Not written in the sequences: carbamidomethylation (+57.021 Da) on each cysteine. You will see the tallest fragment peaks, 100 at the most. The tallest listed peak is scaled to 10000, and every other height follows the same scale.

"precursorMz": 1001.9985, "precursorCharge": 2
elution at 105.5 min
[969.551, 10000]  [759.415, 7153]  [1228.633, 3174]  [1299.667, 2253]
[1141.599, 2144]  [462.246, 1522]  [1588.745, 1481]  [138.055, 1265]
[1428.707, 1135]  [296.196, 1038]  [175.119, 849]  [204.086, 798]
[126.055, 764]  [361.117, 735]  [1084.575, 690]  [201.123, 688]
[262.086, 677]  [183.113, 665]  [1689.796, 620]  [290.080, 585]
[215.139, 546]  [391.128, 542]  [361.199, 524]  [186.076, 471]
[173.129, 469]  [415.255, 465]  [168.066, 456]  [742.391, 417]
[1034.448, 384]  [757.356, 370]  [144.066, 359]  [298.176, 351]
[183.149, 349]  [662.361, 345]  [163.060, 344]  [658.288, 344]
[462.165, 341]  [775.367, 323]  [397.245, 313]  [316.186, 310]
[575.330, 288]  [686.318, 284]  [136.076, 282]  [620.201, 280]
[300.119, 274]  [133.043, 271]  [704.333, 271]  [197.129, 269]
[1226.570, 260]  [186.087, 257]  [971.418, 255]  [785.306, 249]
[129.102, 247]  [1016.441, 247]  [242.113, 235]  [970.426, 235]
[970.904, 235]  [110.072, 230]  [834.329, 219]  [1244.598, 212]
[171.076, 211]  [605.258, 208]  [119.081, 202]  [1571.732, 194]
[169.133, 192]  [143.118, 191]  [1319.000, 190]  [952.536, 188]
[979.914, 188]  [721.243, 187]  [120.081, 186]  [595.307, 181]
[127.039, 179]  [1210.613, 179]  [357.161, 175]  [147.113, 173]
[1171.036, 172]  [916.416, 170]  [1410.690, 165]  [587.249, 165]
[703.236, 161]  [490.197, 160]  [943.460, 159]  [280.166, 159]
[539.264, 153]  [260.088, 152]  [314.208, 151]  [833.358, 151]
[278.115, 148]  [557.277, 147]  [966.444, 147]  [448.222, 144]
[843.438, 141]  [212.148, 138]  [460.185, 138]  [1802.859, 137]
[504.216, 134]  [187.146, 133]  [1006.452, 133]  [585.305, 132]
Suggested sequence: VTLTCEASGDPIPSITWR (0.99)
Chemical formula: C87H139N23O29S
Species: Bos taurus
Precursor neutral mass: 2001.982 Da
Cleavage: one end was not made by the enzyme
Order taken from the database: V1-T2, P11-I12
What each peak is: y1 175.119, y2 361.199, y3 462.246, y4 575.330, y5 662.361, y6 759.415, y8 969.551, y9 1084.575, y10 1141.599, y11 1228.633, y12 1299.667, y13 1428.707, y14 1588.745, y15 1689.796, y16 1802.859, b2 201.123, b3 314.208, b4 415.255, b6 704.333, b7 775.367, b10 1034.448, y6-NH3 742.391, y11-H2O 1210.613, y13-H2O 1410.690, y17-H2O²⁺ 943.460, b2-H2O 183.113, b3-H2O 296.196, b4-H2O 397.245, b5-H2O 557.277, b6-H2O 686.318, b7-H2O 757.356, b10-H2O 1016.441, b12-H2O 1226.570, a2 173.129, a10 1006.452, TL-CO internal 187.146, TL-H2O internal 197.129, TL internal 215.139, SGD internal 260.088, TC internal 262.086, IPS-H2O internal 280.166, CE internal 290.080, IPS internal 298.176, TLT internal 316.186, CEA internal 361.117, TCE internal 391.128, TCEA internal 462.165, LTCE internal 504.216, PSITW internal 585.305, imm(C(cam)) 133.043

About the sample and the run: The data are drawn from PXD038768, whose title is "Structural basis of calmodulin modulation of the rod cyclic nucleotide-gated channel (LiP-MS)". The sample was prepared from Bos taurus. Experimental condition: material: rod outer segment membranes. The protease here was trypsin. Fragment spectra were generated by HCD and measured on Orbitrap Exploris 480.